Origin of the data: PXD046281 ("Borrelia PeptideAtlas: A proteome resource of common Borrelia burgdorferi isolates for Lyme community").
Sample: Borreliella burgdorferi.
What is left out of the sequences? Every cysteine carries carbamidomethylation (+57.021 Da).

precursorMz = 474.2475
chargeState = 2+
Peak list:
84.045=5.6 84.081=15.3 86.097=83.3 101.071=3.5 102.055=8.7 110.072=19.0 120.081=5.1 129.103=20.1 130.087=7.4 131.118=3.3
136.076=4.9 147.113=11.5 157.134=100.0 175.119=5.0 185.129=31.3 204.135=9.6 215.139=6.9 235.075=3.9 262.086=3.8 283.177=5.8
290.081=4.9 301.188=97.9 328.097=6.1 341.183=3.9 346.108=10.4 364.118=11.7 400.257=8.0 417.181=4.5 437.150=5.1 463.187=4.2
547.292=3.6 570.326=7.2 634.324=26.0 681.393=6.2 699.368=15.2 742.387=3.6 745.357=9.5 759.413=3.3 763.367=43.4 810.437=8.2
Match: ALESM[Oxidation]VPGK (confident, 99%)
Modified residues: oxidation on M5
Monoisotopic mass: 946.4794 Da
Matched intensity: 85%
Neutral mass: 946.480 Da
Residues the ladder does not order: A1-L2
Matched peaks:
ion	m/z
a2	157.134
y3	301.188
L/I immonium	86.097
y7	763.367
b2	185.129
y6	634.324
y1-H2O	129.103
K-NH3 immonium	84.081
y7-CH4SO	699.368
int. ESM[Oxidation]	364.118
y1	147.113
int. ESM[Oxidation]-H2O	346.108
y2	204.135
y7-H2O	745.357
E immonium	102.055
y4	400.257
y1-NH3	130.087
y6-CH4SO	570.326
y3-H2O	283.177
E-H2O immonium	84.045
int. ESM[Oxidation]V	463.187
int. SM[Oxidation]	235.075
y5	547.292